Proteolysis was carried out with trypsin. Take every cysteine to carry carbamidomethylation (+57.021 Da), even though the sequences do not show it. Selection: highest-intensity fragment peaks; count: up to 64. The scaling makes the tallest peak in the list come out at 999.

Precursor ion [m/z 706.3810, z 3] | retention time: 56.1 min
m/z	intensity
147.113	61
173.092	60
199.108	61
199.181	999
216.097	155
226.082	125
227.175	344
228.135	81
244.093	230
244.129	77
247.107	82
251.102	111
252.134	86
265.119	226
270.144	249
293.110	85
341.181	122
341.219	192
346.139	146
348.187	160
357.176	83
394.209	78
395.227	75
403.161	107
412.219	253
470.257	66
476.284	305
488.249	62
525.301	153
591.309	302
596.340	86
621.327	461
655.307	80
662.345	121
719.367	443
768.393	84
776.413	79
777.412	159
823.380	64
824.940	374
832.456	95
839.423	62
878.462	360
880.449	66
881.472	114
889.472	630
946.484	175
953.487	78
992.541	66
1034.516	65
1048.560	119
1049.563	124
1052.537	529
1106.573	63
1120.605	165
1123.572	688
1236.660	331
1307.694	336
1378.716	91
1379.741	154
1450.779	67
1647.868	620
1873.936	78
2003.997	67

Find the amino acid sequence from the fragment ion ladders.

The precursor ion at m/z 706.3810 carries charge 3+, so its neutral mass is 2116.121 Da.

For the y series, read from the C-terminus and start from water plus a proton (19.018):
y1 147.113: +128.095 = K
y3 348.187: +201.074 = possibly N + S (order not shown)
y4 476.284: +128.097 = K
y5 591.309: +115.025 = a mass that would fit D
y6 662.345: +71.036 = A
y7 719.367: +57.022 = G
y8 832.456: +113.089 = L/I
y9 889.472: +57.016 = G
y10 1052.537: +163.065 = Y
y11 1123.572: +71.035 = A
y12 1236.660: +113.088 = L/I
y13 1307.694: +71.034 = A
y ion 1647.868: +340.174 = an unassigned stretch
Between the last y ion and the whole peptide (MH+): 469.26 = an unassigned stretch

b series, N-terminal end first, starting from the mass of a proton (1.007):
b2 227.175: +226.168 = a mass that would fit L/I + L/I
b3 341.219: +114.044 = N
b4 470.257: +129.038 = E
b ion 881.472: +411.215 = an unassigned stretch

Together the steps give [gap 226.168]NE[gap 340.174]ALAYGLGA[gap 115.025]K[gap 201.074]K, with each open stretch written as its mass. Read L as L or I.

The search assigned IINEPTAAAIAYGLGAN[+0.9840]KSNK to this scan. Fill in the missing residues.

226.168: II, 226.168 by calculation
340.174: PTAA, 340.175 by calculation
115.025: N[+0.9840], 115.027 by calculation
201.074: SN, 201.075 by calculation
Its calculated mass is 2116.116 Da, and the precursor gives 2116.121.

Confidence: 0.99
Marked peaks: [(147.11, "y(1)"), (173.09, "int(TA)"), (199.11, "int(PT)"), (199.18, "a(2)"), (216.10, "int(NE-28)"), (226.08, "int(NE-18)"), (227.18, "b(2)"), (228.14, "int(IN)"), (244.09, "int(NE)"), (244.13, "y(2)-17"), (252.13, "int(PTA-18)"), (270.14, "int(PTA)"), (341.18, "int(PTAA)"), (341.22, "b(3)"), (348.19, "y(3)"), (357.18, "int(INE)"), (412.22, "int(PTAAA)"), (470.26, "b(4)"), (476.28, "y(4)"), (525.30, "int(PTAAAI)"), (591.31, "y(5)"), (662.35, "y(6)"), (719.37, "y(7)"), (832.46, "y(8)"), (880.45, "y(18)-17^2+"), (881.47, "b(9)"), (889.47, "y(9)"), (1034.52, "y(10)-18"), (1048.56, "b(11)-17"), (1049.56, "b(11)-17 isotope"), (1052.54, "y(10)"), (1123.57, "y(11)"), (1236.66, "y(12)"), (1307.69, "y(13)"), (1647.87, "y(17)"), (1873.94, "y(19)-17")]